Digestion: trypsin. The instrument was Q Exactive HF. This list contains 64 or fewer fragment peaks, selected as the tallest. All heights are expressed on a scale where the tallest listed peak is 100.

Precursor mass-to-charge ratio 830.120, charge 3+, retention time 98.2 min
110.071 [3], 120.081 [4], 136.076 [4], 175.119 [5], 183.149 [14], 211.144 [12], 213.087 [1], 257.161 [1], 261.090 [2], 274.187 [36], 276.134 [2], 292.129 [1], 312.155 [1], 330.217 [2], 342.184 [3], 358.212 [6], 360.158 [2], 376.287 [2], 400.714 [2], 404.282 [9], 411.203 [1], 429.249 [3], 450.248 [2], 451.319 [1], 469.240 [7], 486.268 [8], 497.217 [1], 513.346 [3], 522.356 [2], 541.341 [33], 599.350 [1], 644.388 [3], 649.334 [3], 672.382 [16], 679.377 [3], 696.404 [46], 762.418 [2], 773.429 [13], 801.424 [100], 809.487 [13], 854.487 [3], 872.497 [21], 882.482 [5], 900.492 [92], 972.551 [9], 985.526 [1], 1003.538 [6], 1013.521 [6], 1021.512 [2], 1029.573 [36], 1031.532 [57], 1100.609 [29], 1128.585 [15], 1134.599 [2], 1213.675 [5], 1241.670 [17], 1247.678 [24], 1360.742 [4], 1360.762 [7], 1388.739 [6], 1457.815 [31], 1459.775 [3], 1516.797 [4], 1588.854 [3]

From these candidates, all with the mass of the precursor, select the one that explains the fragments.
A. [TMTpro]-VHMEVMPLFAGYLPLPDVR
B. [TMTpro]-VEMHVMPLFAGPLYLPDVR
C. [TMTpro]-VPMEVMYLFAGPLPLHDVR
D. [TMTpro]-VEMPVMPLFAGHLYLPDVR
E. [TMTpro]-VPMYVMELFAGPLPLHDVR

Option A: [TMTpro]-VHMEVMPLFAGYLPLPDVR.

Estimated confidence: secure, 99%
Explained peaks:
- imm H, 110.071
- imm F, 120.081
- imm Y, 136.076
- y1, 175.119
- internal PL-CO, 183.149
- internal PL, 211.144
- internal PD, 213.087
- y2-NH3, 257.161
- internal ME, 261.090
- y2, 274.187
- internal FAG, 276.134
- internal AGY, 292.129
- internal PDV, 312.155
- internal MPL, 342.184
- internal PLF, 358.212
- internal MEV, 360.158
- a1, 376.287
- b1, 404.282
- internal PLFA, 429.249
- y4-NH3, 469.240
- y4, 486.268
- internal HMEV, 497.217
- a2, 513.346
- b2, 541.341
- y5, 599.350
- a3, 644.388
- internal PLFAGY, 649.334
- b3, 672.382
- y6-NH3, 679.377
- y6, 696.404
- a4, 773.429
- b4, 801.424
- y7, 809.487
- a5, 872.497
- b5-H2O, 882.482
- b5, 900.492
- y8, 972.551
- a6, 1003.538
- b6-H2O, 1013.521
- y9, 1029.573
- b6, 1031.532
- y10, 1100.609
- b7, 1128.585
- a8, 1213.675
- b8, 1241.670
- y11, 1247.678
- a9, 1360.742
- y12, 1360.762
- b9, 1388.739
- y13, 1457.815
- b10, 1459.775
- b11, 1516.797
- y14, 1588.854